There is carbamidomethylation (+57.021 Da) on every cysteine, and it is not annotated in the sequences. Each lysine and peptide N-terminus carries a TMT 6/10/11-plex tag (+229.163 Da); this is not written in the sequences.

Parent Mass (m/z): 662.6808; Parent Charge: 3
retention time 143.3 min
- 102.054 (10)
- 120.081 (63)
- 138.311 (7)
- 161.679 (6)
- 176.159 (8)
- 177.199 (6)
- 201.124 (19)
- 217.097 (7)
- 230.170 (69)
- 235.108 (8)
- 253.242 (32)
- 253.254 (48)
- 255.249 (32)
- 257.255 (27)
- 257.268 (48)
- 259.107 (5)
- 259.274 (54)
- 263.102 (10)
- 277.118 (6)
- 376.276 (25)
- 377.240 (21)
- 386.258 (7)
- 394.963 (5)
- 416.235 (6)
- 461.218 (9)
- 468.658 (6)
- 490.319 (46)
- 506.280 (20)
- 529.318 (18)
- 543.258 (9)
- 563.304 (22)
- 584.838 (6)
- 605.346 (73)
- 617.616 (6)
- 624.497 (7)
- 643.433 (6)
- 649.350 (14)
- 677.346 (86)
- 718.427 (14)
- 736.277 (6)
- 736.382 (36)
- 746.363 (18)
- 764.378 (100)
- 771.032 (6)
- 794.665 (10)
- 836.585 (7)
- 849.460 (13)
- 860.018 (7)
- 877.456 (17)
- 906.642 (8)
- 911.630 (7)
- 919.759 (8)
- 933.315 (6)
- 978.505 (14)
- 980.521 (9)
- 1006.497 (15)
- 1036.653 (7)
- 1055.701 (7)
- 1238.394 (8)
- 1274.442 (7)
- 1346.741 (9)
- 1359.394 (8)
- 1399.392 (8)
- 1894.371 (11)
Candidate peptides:
  FEGNSLEFDIDNK | 99%
Elemental formula: C83[13C]8H138N18[15N]2O29
Theoretical neutral mass: 1985.0148 Da
Precursor mass error: +2.9 ppm
Intensity explained: 59%
Backbone bonds with an ion: 11 of 12
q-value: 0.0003
Residues whose order the peaks leave open: F8-D9
Explained peaks:
ion	m/z
imm E	102.054
imm F	120.081
int. SL	201.124
tag ion	230.170
int. FD-CO	235.108
int. EF-H2O	259.107
int. FD	263.102
int. EF	277.118
y1	376.276
b1	377.240
y2	490.319
b2	506.280
b3	563.304
y3	605.346
a4	649.350
b4	677.346
y4	718.427
a5	736.382
b5-H2O	746.363
b5	764.378
b6	877.456
a7	978.505
y6	980.521
b7	1006.497

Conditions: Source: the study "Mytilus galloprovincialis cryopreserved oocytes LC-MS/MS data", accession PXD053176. The sample analysed here came from Mytilus galloprovincialis. Sample conditions: material: oocytes; multiplexed conditions: seawater control, DMSO 1.5 M, ethylene glycol 1.5 M, each cryoprotectant with flash freezing or monitored slow freezing; fraction: 4. Protease used: trypsin. Instrument: LTQ Orbitrap Elite.